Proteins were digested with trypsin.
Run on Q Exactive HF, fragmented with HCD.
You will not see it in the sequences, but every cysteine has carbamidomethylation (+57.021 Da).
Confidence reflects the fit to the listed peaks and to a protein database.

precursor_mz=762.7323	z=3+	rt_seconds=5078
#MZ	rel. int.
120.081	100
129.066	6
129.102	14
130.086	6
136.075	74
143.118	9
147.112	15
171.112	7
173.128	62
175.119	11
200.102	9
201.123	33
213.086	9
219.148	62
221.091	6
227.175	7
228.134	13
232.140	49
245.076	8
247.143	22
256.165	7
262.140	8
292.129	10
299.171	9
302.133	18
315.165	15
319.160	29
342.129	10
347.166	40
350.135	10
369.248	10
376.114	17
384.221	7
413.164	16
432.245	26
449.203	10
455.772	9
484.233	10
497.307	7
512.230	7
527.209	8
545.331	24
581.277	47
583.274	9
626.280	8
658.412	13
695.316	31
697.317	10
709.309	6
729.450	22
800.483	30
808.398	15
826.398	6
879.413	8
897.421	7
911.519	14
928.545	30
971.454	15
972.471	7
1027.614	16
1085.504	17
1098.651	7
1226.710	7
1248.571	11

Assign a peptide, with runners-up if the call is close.
1) SINPDEAVAYGAAVQAAILIGDK | 99%

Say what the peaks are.
129.066 int. GA; 129.102 y1-H2O; 130.086 y1-NH3; 136.075 imm. Y; 143.118 int. AV-CO; 147.112 y1; 171.112 int. AV; 173.128 a2; 200.102 int. QA; 201.123 b2; 213.086 int. PD; 221.091 int. YG; 227.175 int. IL; 228.134 int. IN; 245.076 int. DE; 256.165 int. AAI; 262.140 y2; 292.129 int. AYG; 299.171 int. AVQ; 302.133 y3-NH3; 315.165 b3; 319.160 y3; 342.129 int. PDE; 369.248 int. AAIL; 384.221 int. QAAI; 413.164 int. PDEA; 432.245 y4; 455.772 y9-H2O++; 545.331 y5; 583.274 int. PDEAVA; 658.412 y6; 709.309 b7-H2O; 729.450 y7; 800.483 y8; 826.398 b8; 879.413 b9-H2O; 897.421 b9; 911.519 y9-NH3; 928.545 y9; 1027.614 y10; 1098.651 y11; 1226.710 y13

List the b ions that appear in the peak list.
b2, b3, b8 and b9.